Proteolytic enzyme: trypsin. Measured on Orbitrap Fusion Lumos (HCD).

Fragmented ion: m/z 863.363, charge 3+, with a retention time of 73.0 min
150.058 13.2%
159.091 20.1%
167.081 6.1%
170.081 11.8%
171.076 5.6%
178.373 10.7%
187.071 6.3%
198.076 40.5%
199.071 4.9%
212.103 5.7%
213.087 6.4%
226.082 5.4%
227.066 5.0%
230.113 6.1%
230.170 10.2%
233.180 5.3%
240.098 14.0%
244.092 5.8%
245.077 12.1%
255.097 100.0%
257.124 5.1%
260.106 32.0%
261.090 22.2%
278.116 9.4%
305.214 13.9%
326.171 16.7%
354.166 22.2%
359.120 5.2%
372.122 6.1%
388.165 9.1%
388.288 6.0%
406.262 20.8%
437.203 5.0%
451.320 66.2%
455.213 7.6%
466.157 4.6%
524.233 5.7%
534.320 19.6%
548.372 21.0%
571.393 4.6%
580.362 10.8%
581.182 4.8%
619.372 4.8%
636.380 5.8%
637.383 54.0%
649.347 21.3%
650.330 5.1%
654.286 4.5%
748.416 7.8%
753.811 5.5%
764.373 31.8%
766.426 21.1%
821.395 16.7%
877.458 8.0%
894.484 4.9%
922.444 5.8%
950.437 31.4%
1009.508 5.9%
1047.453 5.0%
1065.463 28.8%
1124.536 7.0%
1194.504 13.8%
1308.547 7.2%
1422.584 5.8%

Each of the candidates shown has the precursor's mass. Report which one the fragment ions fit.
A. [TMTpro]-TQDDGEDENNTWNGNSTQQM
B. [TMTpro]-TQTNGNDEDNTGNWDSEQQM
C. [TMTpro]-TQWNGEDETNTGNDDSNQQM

(A)

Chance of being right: 0.99
Fragment matches:
ion	m/z
y1	150.058
immonium W	159.091
y2-H2O	260.106
y2-NH3	261.090
y2	278.116
cleaved tag	305.214
QDD internal	359.120
y3-H2O	388.165
b1	406.262
b2	534.320
b3	649.347
b4	764.373
b5	821.395
a6	922.444
b6	950.437
b7-H2O	1047.453
b7	1065.463
b8	1194.504
b9	1308.547
b10	1422.584